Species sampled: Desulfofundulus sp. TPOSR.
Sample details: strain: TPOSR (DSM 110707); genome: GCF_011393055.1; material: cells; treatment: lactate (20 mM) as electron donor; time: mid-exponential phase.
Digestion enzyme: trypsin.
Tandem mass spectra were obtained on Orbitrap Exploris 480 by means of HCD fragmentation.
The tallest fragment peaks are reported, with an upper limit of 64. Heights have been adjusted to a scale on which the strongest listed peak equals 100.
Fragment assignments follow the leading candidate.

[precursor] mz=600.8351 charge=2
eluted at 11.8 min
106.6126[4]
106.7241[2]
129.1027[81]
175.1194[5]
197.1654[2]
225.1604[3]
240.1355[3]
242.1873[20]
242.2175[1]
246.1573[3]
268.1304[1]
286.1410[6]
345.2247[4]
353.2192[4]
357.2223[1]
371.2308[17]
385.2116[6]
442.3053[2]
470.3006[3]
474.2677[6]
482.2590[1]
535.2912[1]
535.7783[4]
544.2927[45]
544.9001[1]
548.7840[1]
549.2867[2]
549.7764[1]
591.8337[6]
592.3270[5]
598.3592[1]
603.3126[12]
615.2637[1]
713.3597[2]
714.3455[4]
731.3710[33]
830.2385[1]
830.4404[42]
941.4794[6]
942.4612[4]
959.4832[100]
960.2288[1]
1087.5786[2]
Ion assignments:
m/z 175.12: y1 +R
m/z 246.16: y2 +A
m/z 345.22: y3 +V
m/z 474.27: y4 +E
m/z 603.31: y5 +E
m/z 731.37: y6 +Q
m/z 830.44: y7 +V
m/z 959.48: y8 +E
m/z 1087.58: y9 +K
m/z 544.29: y9++
m/z 242.19: b2 +LK
m/z 371.23: b3 +E
m/z 470.30: b4 +V
m/z 598.36: b5 +Q
m/z 713.36: y6-H2O
m/z 714.35: y6-NH3
m/z 941.48: y8-H2O
m/z 942.46: y8-NH3
m/z 535.29: y9-H2O++
m/z 535.78: y9-NH3++
m/z 225.16: b2-NH3
m/z 353.22: b3-H2O
m/z 442.31: a4
m/z 591.83: p-H2O++
m/z 592.33: p-NH3++
Peptide: LKEVQEEVAR (prob. 99%)
Chemical formula: C51H89N15O18
Monoisotopic mass: 1199.6510 Da
Mass error: +3.9 ppm
Matched intensity: 74%
Bond coverage: 9 of 9
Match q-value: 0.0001
From protein: Glycine--tRNA ligase beta subunit (glyS, A0A1M6A5V4)
Order not shown by the fragments: none